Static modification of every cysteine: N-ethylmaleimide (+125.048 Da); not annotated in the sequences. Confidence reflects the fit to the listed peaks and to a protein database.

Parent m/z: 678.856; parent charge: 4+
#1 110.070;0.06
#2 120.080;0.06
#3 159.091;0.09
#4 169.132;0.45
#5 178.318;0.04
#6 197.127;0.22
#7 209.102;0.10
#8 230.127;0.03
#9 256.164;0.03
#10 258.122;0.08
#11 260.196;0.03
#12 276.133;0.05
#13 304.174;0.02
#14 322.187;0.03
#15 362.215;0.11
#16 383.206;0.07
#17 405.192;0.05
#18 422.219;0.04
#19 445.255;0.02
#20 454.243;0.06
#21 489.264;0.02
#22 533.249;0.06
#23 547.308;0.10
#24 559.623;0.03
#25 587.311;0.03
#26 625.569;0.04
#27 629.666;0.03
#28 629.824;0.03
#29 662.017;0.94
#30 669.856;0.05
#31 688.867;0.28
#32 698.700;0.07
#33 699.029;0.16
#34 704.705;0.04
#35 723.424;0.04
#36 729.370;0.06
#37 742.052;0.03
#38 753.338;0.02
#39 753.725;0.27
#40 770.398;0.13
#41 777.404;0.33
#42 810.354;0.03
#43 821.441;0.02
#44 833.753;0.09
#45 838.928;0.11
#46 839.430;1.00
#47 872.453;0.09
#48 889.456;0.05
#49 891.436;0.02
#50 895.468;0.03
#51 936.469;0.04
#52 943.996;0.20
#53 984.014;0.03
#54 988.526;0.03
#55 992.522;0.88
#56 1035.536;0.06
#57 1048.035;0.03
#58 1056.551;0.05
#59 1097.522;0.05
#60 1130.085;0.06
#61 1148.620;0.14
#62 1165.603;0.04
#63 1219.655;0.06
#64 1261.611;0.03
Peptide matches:
1) PVWAFQPPIHYPADQIEPPRTPR (0.99)
Chemical formula: C128H186N34O32
Explained intensity: 82%
Backbone bonds with an ion: 13 of 22
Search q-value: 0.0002
Order taken from the database: P12-D14, Q15-E17, P18-R23
What each peak is: 110.070 = Imm-H, 120.080 = Imm-F, 159.091 = Imm-W, 169.132 = a2, 197.127 = b2, 230.127 = WA-CO internal, 258.122 = WA internal, 276.133 = FQ internal, 362.215 = y6^2, 383.206 = b3, 405.192 = WAF internal, 445.255 = PPIH internal, 454.243 = b4, 533.249 = WAFQ internal, 547.308 = y9^2, 559.623 = y14^3, 587.311 = b10^2, 629.666 = y16^3, 629.824 = y21^4, 662.017 = y17^3, 688.867 = y12^2, 704.705 = y18^3, 723.424 = y6, 729.370 = b6, 753.725 = y19^3, 770.398 = y13^2, 777.404 = y20^3, 838.928 = y14^2, 839.430 = y21^3, 872.453 = y22^3, 895.468 = y15^2, 943.996 = y16^2, 984.014 = y17-NH3^2, 992.522 = y17^2, 1048.035 = y18-NH3^2, 1056.551 = y18^2, 1130.085 = y19^2, 1165.603 = y20^2

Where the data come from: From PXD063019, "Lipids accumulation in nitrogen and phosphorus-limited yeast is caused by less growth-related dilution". Species in the dataset: Yarrowia lipolytica and Rhodotorula toruloides. Sample details: strain: IFO0880; material: cells; method: label-free data-dependent acquisition, Orbitrap Fusion Lumos. Cleavage enzyme: trypsin. The data were collected using HCD fragmentation.